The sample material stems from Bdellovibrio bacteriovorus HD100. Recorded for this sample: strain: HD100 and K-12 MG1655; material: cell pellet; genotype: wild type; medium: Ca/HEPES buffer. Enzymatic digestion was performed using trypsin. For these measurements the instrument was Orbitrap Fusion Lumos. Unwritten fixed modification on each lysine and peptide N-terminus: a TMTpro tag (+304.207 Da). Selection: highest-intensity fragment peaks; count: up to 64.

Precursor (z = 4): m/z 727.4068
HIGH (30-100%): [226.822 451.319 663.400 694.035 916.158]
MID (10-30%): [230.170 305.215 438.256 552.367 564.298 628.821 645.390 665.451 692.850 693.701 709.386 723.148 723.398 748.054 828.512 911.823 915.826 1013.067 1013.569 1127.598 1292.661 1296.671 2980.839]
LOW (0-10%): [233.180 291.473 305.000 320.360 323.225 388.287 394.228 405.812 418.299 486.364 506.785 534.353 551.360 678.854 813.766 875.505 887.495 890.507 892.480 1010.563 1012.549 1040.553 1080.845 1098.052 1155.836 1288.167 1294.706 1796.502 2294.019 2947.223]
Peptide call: RVWEHDEQFKDYLTK
Estimated probability: 0.99
PTMs: only the fixed ones
Molecular formula: C115[13C]21H207N27[15N]6O36
Monoisotopic mass: 2905.5908 Da
Error: +2.5 ppm
Bond coverage: 9 of 14
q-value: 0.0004
Source protein: AMP nucleosidase (amn, Q6MNL5)
Protein's organism: Bdellovibrio bacteriovorus
Peak identities: 305.215 tag ion, 438.256 b4²⁺, 451.319 y1, 506.785 b5²⁺, 534.353 y2-H2O, 552.367 y2, 564.298 b6²⁺, 628.821 b7²⁺, 665.451 y3, 692.850 b8²⁺, 693.701 b11³⁺, 694.035 b11³⁺ M+1, 723.148 precursor-NH3⁴⁺, 723.398 precursor-NH3⁴⁺ M+1, 748.054 b12³⁺, 828.512 y4, 875.505 b4, 890.507 y9²⁺, 1127.598 b6